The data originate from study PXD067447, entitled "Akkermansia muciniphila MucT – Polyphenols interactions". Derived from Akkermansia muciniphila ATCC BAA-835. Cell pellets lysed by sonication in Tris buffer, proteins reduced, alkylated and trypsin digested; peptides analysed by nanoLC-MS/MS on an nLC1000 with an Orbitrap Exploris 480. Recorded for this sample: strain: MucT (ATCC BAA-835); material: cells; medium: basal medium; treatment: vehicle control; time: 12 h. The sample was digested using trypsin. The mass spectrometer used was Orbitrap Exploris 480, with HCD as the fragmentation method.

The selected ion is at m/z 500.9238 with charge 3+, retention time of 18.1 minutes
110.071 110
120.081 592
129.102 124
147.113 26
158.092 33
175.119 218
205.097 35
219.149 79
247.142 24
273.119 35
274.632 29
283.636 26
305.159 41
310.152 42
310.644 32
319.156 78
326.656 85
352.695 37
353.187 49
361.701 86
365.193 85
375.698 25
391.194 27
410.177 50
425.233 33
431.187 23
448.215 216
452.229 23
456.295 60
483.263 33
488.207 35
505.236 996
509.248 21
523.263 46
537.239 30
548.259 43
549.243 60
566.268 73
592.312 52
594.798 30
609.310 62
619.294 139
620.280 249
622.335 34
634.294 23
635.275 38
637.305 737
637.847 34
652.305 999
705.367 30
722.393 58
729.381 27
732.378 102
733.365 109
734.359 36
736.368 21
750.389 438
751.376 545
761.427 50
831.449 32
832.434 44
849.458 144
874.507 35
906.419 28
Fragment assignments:
- 175.119: y1
- 391.194: y3
- 448.215: y4
- 505.236: y5
- 652.305: y6
- 326.656: y6++
- 751.376: y7
- 365.193: b3
- 452.229: b4
- 566.268: b5
- 283.636: b5++
- 637.305: b6
- 319.156: b6++
- 750.389: b7
- 375.698: b7++
- 849.458: b8
- 425.233: b8++
- 158.092: y1-NH3
- 273.119: y2-NH3
- 431.187: y4-NH3
- 488.207: y5-NH3
- 634.294: y6-H2O
- 635.275: y6-NH3
- 548.259: b5-H2O
- 549.243: b5-NH3
- 274.632: b5-H2O++
- 619.294: b6-H2O
- 620.280: b6-NH3
- 310.152: b6-H2O++
- 310.644: b6-NH3++
- 732.378: b7-H2O
- 733.365: b7-NH3
- 831.449: b8-H2O
- 832.434: b8-NH3
- 609.310: a6
- 722.393: a7
- 205.097: int FG
- 219.149: int VF-CO
- 247.142: int VF
- 410.177: int HSNA
- 110.071: immonium H
- 120.081: immonium F
Suggested sequence: QVHSNAIVFGGTDR
How sure: 99%
Modified residues: none
Calculated monoisotopic mass: 1499.7481 Da
Mass error: +1.0 ppm
Explained intensity: 88%
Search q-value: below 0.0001
Source protein: Bifunctional purine biosynthesis protein PurH (purH, B2URE6)
Protein's organism: Akkermansia muciniphila
Observed mass: 1499.750 Da
Order taken from the database: Q1-H3, T12-D13